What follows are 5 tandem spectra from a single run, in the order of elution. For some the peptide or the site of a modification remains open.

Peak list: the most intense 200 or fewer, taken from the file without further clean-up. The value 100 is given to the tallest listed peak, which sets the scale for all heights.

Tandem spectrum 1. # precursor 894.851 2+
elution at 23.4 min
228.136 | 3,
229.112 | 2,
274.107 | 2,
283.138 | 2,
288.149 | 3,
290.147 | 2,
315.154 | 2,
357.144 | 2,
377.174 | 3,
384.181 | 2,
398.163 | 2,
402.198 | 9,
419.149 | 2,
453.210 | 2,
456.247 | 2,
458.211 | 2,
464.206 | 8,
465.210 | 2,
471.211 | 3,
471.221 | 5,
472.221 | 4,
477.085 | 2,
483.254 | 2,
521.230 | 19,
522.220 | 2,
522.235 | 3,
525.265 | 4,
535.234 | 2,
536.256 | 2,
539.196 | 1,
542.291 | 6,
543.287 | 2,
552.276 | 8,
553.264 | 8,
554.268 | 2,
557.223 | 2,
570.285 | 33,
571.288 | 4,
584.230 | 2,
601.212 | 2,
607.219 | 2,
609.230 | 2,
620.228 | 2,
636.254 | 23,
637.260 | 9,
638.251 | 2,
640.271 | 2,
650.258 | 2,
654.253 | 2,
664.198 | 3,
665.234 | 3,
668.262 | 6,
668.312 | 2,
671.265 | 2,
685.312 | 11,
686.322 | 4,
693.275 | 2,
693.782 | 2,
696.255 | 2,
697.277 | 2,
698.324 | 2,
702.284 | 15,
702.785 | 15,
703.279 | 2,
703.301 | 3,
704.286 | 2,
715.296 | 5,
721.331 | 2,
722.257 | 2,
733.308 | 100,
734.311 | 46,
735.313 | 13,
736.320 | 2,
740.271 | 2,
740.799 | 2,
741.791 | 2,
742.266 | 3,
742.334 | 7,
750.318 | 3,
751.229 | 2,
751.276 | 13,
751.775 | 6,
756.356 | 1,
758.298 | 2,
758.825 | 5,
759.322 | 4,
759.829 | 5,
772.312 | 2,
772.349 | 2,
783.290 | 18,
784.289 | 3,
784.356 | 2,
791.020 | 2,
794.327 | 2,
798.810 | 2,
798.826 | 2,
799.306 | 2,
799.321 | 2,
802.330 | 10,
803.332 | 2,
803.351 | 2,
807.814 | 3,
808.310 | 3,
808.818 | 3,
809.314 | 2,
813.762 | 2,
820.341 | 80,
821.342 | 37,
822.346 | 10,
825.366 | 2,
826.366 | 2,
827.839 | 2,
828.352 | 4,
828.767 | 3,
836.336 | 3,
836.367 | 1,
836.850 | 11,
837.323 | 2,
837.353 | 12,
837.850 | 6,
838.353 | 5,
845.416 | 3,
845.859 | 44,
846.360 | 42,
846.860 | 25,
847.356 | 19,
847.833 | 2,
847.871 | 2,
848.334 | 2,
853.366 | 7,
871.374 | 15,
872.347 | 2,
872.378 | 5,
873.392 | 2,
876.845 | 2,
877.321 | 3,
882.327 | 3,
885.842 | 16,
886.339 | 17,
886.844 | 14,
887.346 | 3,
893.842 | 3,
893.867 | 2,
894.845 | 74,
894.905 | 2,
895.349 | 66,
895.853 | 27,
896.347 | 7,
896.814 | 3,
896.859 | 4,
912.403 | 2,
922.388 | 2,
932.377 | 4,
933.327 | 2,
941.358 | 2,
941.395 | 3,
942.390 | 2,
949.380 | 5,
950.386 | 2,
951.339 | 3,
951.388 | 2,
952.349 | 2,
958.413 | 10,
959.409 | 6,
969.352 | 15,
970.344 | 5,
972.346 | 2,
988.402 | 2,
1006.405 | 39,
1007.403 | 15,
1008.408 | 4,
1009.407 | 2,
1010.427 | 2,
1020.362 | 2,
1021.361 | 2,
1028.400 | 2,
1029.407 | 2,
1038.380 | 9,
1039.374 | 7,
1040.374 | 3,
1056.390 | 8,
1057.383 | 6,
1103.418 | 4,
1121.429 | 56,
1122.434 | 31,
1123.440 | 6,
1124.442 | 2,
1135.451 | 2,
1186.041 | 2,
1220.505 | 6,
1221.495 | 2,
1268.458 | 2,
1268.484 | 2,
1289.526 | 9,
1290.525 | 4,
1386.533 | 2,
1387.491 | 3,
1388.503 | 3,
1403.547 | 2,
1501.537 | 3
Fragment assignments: {"290.15": "y_2", "377.17": "y_3", "464.21": "y_4", "521.23": "y_5", "636.25": "y_6", "733.31": "y_7", "820.34": "y_8", "949.38": "y_9", "1006.41": "y_10", "1121.43": "y_11", "1220.51": "y_12", "1387.49": "y_13", "1501.54": "y_14", "751.28": "y_14(2+)", "807.81": "y_15(2+)", "402.20": "b_4", "668.26": "b_6", "783.29": "b_7", "969.35": "b_9", "1056.39": "b_10", "1268.46": "b_12", "715.30": "y_7-18", "802.33": "y_8-18", "988.40": "y_10-18", "1103.42": "y_11-18", "1289.53": "y_13-98", "1403.55": "y_14-98", "702.28": "y_14-98(2+)", "742.27": "y_14-18(2+)", "758.83": "y_15-98(2+)", "798.81": "y_15-18(2+)", "384.18": "b_4-18", "471.22": "b_5-98", "570.29": "b_6-98", "650.26": "b_6-18", "685.31": "b_7-98", "742.33": "b_8-98", "871.37": "b_9-98", "951.34": "b_9-18", "958.41": "b_10-98", "1038.38": "b_10-18", "640.27": "a_6", "941.36": "a_9", "845.86": "p-98(2+)", "885.84": "p-18(2+)", "894.85": "p(2+)", "465.21": "y_4 isotope", "522.24": "y_5 isotope", "571.29": "b_6-98 isotope", "637.26": "y_6 isotope", "702.79": "y_14-98(2+) isotope", "734.31": "y_7 isotope", "735.31": "y_7 2nd isotope", "736.32": "y_7 3rd isotope", "751.78": "y_14(2+) isotope", "759.32": "y_15-98(2+) isotope", "759.83": "y_15-98(2+) 2nd isotope", "784.29": "b_7 isotope", "799.31": "y_15-18(2+) isotope", "803.33": "y_8-18 isotope", "808.31": "y_15(2+) isotope", "808.82": "y_15(2+) 2nd isotope", "809.31": "y_15(2+) 3rd isotope", "821.34": "y_8 isotope", "822.35": "y_8 2nd isotope", "846.36": "p-98(2+) isotope", "846.86": "p-98(2+) 2nd isotope", "847.36": "p-98(2+) 3rd isotope", "872.38": "b_9-98 isotope", "886.34": "p-18(2+) isotope", "886.84": "p-18(2+) 2nd isotope", "887.35": "p-18(2+) 3rd isotope", "895.35": "p(2+) isotope", "895.85": "p(2+) 2nd isotope", "896.35": "p(2+) 3rd isotope", "950.39": "y_9 isotope", "951.39": "y_9 2nd isotope", "952.35": "b_9-18 isotope", "959.41": "b_10-98 isotope", "1007.40": "y_10 isotope", "1008.41": "y_10 2nd isotope", "1009.41": "y_10 3rd isotope", "1122.43": "y_11 isotope", "1123.44": "y_11 2nd isotope", "1124.44": "y_11 3rd isotope", "1290.53": "y_13-98 isotope", "1388.50": "y_13 isotope"}
First choice: SSINS[+79.9663]VDGESPN[+0.9840]GSSDR (prob. 0.90)
Chemical formula: C65H106N21O36P

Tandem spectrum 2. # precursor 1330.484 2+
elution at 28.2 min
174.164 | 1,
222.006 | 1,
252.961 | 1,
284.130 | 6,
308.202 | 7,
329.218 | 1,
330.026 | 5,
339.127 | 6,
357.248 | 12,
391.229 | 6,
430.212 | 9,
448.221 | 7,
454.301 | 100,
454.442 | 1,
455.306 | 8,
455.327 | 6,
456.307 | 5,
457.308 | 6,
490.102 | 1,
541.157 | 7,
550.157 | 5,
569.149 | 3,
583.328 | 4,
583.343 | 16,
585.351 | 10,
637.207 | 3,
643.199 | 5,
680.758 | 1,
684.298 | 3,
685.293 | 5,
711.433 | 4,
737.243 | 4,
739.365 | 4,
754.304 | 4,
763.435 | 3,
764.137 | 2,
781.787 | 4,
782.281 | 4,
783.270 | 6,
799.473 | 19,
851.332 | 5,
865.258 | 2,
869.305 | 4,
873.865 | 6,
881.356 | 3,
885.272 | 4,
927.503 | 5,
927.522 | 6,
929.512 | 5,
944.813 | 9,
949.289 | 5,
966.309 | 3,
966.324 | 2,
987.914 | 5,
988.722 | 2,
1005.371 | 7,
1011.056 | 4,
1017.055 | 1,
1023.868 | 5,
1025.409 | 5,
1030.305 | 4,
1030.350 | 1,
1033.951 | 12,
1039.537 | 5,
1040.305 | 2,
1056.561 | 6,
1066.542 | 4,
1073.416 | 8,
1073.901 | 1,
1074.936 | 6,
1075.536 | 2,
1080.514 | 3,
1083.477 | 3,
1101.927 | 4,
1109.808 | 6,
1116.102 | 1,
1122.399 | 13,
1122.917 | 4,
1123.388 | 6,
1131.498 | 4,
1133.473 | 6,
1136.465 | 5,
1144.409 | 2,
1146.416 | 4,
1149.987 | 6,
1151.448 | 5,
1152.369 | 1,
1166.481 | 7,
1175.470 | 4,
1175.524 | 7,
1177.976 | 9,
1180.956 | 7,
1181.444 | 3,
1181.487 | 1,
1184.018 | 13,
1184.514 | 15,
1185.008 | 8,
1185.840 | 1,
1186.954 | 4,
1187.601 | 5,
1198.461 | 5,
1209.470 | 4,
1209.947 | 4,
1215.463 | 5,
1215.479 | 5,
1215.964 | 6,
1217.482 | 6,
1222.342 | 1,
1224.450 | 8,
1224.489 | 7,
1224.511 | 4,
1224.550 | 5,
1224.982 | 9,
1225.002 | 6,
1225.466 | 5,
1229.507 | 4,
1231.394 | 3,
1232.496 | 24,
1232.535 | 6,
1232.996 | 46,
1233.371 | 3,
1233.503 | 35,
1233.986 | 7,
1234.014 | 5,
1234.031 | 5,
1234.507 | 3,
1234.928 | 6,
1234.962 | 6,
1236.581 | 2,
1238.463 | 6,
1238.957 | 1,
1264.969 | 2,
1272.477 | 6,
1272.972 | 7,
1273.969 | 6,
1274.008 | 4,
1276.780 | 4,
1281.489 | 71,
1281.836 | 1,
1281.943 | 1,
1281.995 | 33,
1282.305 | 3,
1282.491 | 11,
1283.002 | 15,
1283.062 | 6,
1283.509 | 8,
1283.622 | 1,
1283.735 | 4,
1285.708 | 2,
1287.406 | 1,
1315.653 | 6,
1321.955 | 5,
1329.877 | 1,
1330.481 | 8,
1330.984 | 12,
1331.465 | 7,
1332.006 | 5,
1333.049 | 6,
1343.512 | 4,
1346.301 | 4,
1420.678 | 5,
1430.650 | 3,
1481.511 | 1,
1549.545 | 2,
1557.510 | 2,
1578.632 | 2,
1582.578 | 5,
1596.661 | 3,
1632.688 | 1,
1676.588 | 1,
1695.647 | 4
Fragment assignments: {"357.25": "y_3", "454.30": "y_4", "583.34": "y_5", "711.43": "y_6", "927.52": "y_8", "1056.56": "y_9", "1596.66": "y_13", "949.29": "b_8", "1346.30": "b_11", "1152.37": "b_19(2+)", "1039.54": "y_9-17", "1578.63": "y_13-18", "1023.87": "y_17-18(2+)", "1180.96": "y_20-18(2+)", "1224.49": "y_21-98(2+)", "684.30": "b_7-98", "966.32": "b_9-98", "1030.31": "b_17-18(2+)", "1281.49": "p-98(2+)", "1321.96": "p-17(2+)", "1330.48": "p(2+)", "455.31": "y_4 isotope", "456.31": "y_4 2nd isotope", "1224.98": "y_21-98(2+) isotope", "1282.00": "p-98(2+) isotope", "1282.49": "p-98(2+) 2nd isotope", "1283.00": "p-98(2+) 3rd isotope", "1330.98": "p(2+) isotope"}
First choice: NS[+79.9663]VQSGES[+79.9663]DS[+79.9663]DEEEESKEPPIK (prob. 0.20); else NS[+79.9663]VQS[+79.9663]GESDS[+79.9663]DEEEESKEPPIK (prob. 0.15); else NS[+79.9663]VQS[+79.9663]GES[+79.9663]DSDEEEESKEPPIK (prob. 0.15); else NSVQS[+79.9663]GES[+79.9663]DS[+79.9663]DEEEESKEPPIK (prob. 0.10); else something unlisted (prob. 0.40)
Positional isomers that this scan does not fully resolve.

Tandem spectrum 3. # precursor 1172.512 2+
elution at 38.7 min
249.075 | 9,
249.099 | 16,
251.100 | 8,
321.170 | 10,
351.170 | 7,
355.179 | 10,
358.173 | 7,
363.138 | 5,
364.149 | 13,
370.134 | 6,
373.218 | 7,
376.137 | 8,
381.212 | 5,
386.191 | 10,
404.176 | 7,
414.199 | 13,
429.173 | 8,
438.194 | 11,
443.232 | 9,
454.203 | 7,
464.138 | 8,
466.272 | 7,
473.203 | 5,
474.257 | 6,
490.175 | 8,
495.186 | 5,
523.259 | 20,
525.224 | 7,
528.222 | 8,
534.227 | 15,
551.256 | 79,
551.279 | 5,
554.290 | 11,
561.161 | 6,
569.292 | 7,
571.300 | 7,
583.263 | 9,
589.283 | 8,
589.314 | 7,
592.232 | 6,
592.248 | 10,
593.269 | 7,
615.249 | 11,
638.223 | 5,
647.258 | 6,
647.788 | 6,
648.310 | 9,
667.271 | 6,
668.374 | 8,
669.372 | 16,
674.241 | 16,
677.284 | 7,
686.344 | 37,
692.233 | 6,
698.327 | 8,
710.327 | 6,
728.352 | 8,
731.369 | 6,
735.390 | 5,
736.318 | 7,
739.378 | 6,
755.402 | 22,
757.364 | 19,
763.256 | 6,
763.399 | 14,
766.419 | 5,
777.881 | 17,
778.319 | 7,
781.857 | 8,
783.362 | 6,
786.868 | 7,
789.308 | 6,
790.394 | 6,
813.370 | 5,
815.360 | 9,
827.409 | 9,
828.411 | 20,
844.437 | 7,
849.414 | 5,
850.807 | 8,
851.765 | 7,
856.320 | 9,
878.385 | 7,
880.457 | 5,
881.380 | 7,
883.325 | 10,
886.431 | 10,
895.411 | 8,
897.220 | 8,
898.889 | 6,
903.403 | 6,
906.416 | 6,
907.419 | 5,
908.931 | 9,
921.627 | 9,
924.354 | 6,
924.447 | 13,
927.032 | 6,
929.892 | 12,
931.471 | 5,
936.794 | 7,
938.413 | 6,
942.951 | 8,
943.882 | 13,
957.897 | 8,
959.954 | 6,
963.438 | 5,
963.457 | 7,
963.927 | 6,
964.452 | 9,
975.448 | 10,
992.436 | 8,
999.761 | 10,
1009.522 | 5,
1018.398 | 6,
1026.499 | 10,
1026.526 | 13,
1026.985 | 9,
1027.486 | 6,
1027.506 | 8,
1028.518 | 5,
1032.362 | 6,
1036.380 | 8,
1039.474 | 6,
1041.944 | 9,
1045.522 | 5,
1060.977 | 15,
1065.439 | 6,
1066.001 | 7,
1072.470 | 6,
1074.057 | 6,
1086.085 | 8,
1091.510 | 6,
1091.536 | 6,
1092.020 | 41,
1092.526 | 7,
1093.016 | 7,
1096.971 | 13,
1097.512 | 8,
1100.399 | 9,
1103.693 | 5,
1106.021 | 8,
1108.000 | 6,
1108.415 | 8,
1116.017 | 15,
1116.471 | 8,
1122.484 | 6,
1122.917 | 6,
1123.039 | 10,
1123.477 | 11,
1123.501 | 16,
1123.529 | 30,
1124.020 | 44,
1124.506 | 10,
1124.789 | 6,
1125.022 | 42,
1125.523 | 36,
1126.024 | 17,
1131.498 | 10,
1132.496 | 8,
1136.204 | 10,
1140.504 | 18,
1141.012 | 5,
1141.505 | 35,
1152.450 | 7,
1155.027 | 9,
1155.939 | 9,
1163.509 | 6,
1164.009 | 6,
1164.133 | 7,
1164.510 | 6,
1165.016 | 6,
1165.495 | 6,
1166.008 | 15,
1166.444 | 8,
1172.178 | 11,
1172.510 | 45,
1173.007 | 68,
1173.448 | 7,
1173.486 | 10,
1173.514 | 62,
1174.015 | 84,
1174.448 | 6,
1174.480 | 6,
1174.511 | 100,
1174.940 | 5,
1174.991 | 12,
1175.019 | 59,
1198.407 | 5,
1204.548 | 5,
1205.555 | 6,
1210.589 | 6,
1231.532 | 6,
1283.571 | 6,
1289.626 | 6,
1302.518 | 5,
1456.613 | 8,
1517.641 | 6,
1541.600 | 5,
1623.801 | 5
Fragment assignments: {"381.21": "y_3", "569.29": "y_5", "757.36": "y_7", "828.41": "y_8", "1517.64": "y_15", "528.22": "b_5", "615.25": "b_6", "728.35": "b_7", "827.41": "b_8", "1122.48": "b_11", "551.28": "y_5-18", "1204.55": "y_12-18", "1026.50": "y_21-98(2+)", "551.26": "b_6-64", "710.33": "b_7-18", "929.89": "b_19-18(2+)", "1123.53": "p-98(2+)", "1140.50": "p-64(2+)", "1163.51": "p-18(2+)", "1172.51": "p(2+)", "1141.01": "p-64(2+) isotope", "1164.01": "p-18(2+) isotope", "1164.51": "p-18(2+) 2nd isotope", "1165.02": "p-18(2+) 3rd isotope", "1173.01": "p(2+) isotope", "1173.51": "p(2+) 2nd isotope", "1174.02": "p(2+) 3rd isotope", "1205.56": "y_12-18 isotope"}
First choice: HGSM[+15.9949]VSLVS[+79.9663]GASGYSATSTSSFK (prob. 0.35); else HGSM[+15.9949]VSLVSGAS[+79.9663]GYSATSTSSFK (prob. 0.15); else HGSM[+15.9949]VSLVSGASGYS[+79.9663]ATSTSSFK (prob. 0.15); else something unlisted (prob. 0.35)
Positional isomers that this scan does not fully resolve.

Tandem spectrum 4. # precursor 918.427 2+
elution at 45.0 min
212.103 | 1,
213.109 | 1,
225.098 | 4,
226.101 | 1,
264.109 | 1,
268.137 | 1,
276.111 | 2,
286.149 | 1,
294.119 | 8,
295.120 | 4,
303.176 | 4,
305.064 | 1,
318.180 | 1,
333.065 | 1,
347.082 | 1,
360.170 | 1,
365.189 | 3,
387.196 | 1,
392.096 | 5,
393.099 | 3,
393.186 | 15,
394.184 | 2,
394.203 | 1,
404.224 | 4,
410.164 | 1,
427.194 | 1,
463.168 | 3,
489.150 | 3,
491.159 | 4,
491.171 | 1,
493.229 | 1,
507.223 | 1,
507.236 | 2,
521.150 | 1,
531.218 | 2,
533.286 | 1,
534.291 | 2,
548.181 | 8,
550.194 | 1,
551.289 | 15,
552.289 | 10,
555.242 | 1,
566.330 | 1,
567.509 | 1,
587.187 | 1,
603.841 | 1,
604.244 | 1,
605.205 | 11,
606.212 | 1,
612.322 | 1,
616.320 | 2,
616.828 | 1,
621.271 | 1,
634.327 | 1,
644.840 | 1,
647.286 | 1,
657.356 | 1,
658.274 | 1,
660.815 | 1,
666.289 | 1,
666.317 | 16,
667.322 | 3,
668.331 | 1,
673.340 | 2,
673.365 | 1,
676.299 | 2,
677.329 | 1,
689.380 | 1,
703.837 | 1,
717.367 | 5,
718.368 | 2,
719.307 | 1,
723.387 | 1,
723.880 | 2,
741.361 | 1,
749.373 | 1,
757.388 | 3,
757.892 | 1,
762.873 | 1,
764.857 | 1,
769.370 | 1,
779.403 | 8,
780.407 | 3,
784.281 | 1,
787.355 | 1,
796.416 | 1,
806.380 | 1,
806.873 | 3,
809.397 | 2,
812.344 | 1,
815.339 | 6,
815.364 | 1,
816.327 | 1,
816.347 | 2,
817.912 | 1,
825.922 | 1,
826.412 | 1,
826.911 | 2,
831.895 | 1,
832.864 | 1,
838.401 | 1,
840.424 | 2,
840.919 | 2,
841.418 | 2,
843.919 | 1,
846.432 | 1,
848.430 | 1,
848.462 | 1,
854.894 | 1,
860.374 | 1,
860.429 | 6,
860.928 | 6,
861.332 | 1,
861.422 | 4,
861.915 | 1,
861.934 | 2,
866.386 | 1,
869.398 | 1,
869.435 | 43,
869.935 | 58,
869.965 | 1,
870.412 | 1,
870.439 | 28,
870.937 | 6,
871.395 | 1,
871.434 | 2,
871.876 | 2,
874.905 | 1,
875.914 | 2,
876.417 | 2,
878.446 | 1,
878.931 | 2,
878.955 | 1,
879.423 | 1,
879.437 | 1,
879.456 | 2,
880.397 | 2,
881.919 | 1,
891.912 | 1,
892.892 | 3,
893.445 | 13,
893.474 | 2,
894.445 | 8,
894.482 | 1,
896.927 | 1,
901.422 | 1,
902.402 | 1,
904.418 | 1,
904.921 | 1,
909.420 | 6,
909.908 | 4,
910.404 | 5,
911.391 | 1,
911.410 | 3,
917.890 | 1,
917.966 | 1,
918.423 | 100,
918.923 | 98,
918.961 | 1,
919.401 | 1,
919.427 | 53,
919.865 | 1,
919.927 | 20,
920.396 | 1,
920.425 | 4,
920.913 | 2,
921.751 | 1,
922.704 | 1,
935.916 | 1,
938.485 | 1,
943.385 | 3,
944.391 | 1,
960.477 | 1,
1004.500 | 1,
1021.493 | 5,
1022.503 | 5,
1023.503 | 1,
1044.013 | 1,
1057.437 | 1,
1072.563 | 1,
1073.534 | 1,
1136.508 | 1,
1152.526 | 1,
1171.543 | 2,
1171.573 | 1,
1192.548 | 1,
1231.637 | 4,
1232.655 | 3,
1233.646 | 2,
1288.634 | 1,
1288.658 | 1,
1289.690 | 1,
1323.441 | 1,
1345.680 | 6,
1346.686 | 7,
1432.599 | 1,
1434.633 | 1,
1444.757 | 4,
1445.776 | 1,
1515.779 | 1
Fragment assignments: {"303.18": "y_2", "404.22": "y_3", "551.29": "y_4", "666.32": "y_5", "779.40": "y_6", "893.45": "y_7", "1021.49": "y_8", "1231.64": "y_10", "616.32": "y_10(2+)", "1288.66": "y_11", "644.84": "y_11(2+)", "1345.68": "y_12", "673.34": "y_12(2+)", "1444.76": "y_13", "806.38": "y_14(2+)", "874.91": "y_15(2+)", "225.10": "b_2", "392.10": "b_3", "491.16": "b_4", "548.18": "b_5", "605.21": "b_6", "815.34": "b_8", "943.39": "b_9", "1057.44": "b_10", "1432.60": "b_13", "286.15": "y_2-17", "387.20": "y_3-17", "533.29": "y_4-18", "757.39": "y_14-98(2+)", "825.92": "y_15-98(2+)", "866.39": "y_15-17(2+)", "294.12": "b_3-98", "393.19": "b_4-98", "507.24": "b_6-98", "587.19": "b_6-18", "717.37": "b_8-98", "1072.56": "b_11-98", "1152.53": "b_11-18", "463.17": "a_4", "869.44": "p-98(2+)", "909.42": "p-18(2+)", "909.91": "p-17(2+)", "918.42": "p(2+)", "212.10": "int GGP", "305.06": "int HS[+79.9663]", "566.33": "int PLQNI", "226.10": "b_2 isotope", "295.12": "b_3-98 isotope", "393.10": "b_3 isotope", "552.29": "y_4 isotope", "606.21": "b_6 isotope", "616.83": "y_10(2+) isotope", "667.32": "y_5 isotope", "668.33": "y_5 2nd isotope", "718.37": "b_8-98 isotope", "757.89": "y_14-98(2+) isotope", "780.41": "y_6 isotope", "816.35": "b_8 isotope", "869.94": "p-98(2+) isotope", "870.44": "p-98(2+) 2nd isotope", "870.94": "p-98(2+) 3rd isotope", "894.45": "y_7 isotope", "910.40": "p-17(2+) isotope", "918.92": "p(2+) isotope", "919.43": "p(2+) 2nd isotope", "919.93": "p(2+) 3rd isotope", "944.39": "b_9 isotope", "1022.50": "y_8 isotope", "1023.50": "y_8 2nd isotope", "1346.69": "y_12 isotope"}
First choice: SHS[+79.9663]VGGPLQNIDFTQR (prob. 0.99)
Chemical formula: C75H119N24O28P

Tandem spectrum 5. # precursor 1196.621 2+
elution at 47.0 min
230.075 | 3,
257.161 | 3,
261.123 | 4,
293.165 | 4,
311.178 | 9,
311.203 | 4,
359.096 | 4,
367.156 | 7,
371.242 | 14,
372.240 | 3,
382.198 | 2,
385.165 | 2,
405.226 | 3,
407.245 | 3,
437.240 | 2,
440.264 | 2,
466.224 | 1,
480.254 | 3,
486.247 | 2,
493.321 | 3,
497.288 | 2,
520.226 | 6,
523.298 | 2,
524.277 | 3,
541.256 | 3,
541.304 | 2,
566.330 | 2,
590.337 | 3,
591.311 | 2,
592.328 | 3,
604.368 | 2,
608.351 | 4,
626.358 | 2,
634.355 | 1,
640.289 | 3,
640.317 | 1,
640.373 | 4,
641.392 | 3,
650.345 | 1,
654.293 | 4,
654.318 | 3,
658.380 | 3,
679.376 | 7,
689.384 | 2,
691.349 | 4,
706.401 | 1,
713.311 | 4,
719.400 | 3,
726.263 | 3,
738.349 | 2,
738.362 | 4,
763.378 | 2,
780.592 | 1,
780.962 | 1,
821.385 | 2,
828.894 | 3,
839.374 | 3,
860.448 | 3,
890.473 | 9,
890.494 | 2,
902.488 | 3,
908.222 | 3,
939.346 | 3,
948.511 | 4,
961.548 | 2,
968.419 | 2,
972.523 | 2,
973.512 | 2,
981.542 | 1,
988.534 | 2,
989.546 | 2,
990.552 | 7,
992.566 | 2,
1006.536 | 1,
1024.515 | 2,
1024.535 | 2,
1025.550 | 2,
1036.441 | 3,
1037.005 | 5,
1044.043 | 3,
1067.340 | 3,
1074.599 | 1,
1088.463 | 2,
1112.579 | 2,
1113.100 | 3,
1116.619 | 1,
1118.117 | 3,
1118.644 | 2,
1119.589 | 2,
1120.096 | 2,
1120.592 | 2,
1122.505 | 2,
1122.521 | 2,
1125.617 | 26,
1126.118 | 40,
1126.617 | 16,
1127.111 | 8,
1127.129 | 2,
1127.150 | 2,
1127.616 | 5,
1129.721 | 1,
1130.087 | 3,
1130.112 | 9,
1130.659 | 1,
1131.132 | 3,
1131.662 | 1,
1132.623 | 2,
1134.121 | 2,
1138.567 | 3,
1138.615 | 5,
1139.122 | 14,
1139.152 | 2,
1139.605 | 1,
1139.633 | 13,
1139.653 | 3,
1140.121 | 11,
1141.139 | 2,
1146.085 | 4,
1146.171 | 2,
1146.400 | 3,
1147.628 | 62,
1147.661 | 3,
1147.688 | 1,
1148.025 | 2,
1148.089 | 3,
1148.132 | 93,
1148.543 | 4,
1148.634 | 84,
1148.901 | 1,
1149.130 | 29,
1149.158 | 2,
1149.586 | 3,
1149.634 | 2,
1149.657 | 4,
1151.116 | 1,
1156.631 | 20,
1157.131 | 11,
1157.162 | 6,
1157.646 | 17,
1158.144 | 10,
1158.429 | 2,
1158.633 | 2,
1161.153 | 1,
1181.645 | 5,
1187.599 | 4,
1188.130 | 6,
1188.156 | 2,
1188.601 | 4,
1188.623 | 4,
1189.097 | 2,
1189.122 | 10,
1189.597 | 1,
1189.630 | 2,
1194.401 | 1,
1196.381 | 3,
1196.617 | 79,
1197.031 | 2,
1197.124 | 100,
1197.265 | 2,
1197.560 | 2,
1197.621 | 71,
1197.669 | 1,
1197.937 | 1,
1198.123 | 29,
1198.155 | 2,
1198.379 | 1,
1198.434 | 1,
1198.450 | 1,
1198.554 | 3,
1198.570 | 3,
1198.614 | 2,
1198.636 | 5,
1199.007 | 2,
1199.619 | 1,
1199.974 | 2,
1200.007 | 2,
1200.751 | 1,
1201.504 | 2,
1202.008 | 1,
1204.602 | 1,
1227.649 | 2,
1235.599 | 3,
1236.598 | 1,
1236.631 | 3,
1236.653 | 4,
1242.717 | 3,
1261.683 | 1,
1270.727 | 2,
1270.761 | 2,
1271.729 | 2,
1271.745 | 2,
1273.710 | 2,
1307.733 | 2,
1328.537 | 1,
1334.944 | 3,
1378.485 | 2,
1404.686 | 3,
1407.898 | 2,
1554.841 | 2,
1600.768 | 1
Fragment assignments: {"371.24": "y_3", "738.36": "y_6", "1122.52": "y_10", "1235.60": "y_11", "1119.59": "y_21(2+)", "1148.09": "y_22(2+)", "311.18": "b_3", "608.35": "b_6", "890.47": "b_9", "1270.73": "b_13", "257.16": "y_2-17", "440.26": "y_4-98", "520.23": "y_4-18", "541.30": "y_5-98", "640.37": "y_6-98", "821.39": "y_7-18", "1024.54": "y_10-98", "590.34": "b_6-18", "972.52": "b_10-17", "1147.63": "p-98(2+)", "1187.60": "p-18(2+)", "1188.13": "p-17(2+)", "1196.62": "p(2+)", "1120.10": "y_21(2+) isotope", "1120.59": "y_21(2+) 2nd isotope", "1188.62": "p-17(2+) isotope", "1189.12": "p-17(2+) 2nd isotope", "1189.63": "p-17(2+) 3rd isotope", "1197.12": "p(2+) isotope", "1197.62": "p(2+) 2nd isotope", "1198.12": "p(2+) 3rd isotope", "1236.60": "y_11 isotope", "1271.73": "b_13 isotope"}
First choice: PGRPLSPANVPALPGETVTS[+79.9663]PVR (prob. 0.45); else something unlisted (prob. 0.55)

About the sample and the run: The sample was obtained from Homo sapiens. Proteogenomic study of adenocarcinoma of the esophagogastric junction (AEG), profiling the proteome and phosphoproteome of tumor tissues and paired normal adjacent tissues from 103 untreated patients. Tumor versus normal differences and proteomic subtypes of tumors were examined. Protein digestion was performed with trypsin. The experiment used autoflex as its mass spectrometer.